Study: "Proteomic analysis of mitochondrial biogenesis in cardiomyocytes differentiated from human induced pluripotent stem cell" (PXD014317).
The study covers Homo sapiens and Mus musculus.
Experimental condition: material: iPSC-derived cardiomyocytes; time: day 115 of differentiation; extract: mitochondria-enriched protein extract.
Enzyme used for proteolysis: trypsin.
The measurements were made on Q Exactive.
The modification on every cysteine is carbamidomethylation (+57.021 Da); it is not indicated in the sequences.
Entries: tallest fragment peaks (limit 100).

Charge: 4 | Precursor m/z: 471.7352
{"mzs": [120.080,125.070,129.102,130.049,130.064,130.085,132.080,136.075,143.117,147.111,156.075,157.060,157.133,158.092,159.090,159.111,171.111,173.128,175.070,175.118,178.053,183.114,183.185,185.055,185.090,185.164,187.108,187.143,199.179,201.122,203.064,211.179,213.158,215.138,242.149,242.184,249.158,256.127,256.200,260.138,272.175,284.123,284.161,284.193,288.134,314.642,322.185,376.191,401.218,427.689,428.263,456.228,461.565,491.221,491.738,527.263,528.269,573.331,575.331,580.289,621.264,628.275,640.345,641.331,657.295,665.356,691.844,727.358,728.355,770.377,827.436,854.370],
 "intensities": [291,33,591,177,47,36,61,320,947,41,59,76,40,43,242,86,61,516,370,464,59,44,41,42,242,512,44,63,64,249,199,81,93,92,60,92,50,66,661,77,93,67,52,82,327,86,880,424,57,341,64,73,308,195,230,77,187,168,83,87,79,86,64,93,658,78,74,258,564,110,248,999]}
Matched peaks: 175.118 [y1 +R] | 376.191 [y4 +GGS] | 491.221 [y5 +D] | 628.275 [y6 +H] | 314.642 [y6 2+] | 854.370 [y8 +PE] | 427.689 [y8 2+] | 491.738 [y9 2+ +K] | 691.844 [y12 2+ +TWL] | 461.565 [y12 3+] | 528.269 [y14 3+ +SL] | 203.064 [b2 +DS] | 158.092 [y1-NH3] | 185.055 [b2-H2O] | 284.123 [b3-H2O] | 175.070 [a2] | 401.218 [internal-LTW] | 428.263 [internal-WLK] | 159.090 [immonium W]
Shortlist:
* DSVSLTWLKPEHDGGSR, 99%
Calculated mass: 1882.9173 Da
Error: -3.0 ppm
Protein match: Titin (TTN, Q8WZ42)